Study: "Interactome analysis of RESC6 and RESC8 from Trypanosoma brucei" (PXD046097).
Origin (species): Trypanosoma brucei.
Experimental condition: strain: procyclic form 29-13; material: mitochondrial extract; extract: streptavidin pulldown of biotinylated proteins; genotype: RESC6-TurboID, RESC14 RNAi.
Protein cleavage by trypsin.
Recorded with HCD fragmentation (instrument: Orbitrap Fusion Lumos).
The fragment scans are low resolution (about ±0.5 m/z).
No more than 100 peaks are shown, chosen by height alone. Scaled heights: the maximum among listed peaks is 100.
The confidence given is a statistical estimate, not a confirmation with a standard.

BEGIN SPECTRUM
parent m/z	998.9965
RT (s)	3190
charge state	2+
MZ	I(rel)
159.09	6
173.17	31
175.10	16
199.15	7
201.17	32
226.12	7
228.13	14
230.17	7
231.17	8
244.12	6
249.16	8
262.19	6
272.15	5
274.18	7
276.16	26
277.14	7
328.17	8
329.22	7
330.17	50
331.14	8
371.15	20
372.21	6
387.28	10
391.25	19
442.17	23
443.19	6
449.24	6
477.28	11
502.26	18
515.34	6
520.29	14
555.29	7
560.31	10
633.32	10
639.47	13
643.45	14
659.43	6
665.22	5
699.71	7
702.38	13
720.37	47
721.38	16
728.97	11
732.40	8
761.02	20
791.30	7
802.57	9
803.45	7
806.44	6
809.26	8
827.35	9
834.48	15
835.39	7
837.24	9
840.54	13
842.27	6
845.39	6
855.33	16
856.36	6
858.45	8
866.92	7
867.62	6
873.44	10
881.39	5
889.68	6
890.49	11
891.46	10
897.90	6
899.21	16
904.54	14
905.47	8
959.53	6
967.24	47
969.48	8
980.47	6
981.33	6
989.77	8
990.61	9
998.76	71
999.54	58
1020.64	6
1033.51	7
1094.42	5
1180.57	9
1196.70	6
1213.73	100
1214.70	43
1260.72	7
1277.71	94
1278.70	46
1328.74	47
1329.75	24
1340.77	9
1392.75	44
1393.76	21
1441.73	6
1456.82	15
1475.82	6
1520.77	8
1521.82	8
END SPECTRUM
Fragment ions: y1 +R 175.10; y2 +V 274.18; y3 +L 387.28; y4 +Q 515.34; y6 +GA 643.45; y8 +NM[+15.9949] 904.54; y9 +E 1033.51; y10 +F 1180.57; y11 +P 1277.71; y11 2+ 639.47; y12 +D 1392.75; y13 +K 1520.77; y13 2+ 761.02; y14 2+ +F 834.48; y15 2+ +E 899.21; b2 +SI 201.17; b3 +E 330.17; b4 +F 477.28; b6 +KD 720.37; y11-NH3 1260.72; b6-H2O 702.38; a2 173.17; a4 449.24; b6 M+1 721.38; y8 M+1 905.47; y11 M+1 1278.70; y12 M+1 1393.76; y13 M+1 1521.82
Putative peptide: SIEFKDPFENM[+15.9949]GAQLVR (very high, 99%)
Mods: oxidation on M11
Chemical formula: C88H137N23O28S
Calculated monoisotopic mass: 1995.9724 Da
Error: +3.0 ppm
Backbone bonds with an ion: 13 of 16
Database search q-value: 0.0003
From protein: Chaperonin HSP60, mitochondrial (HSP60, Q37683)
Position in protein: 66-82
Organism: Trypanosoma brucei
Precursor neutral mass: 1995.978 Da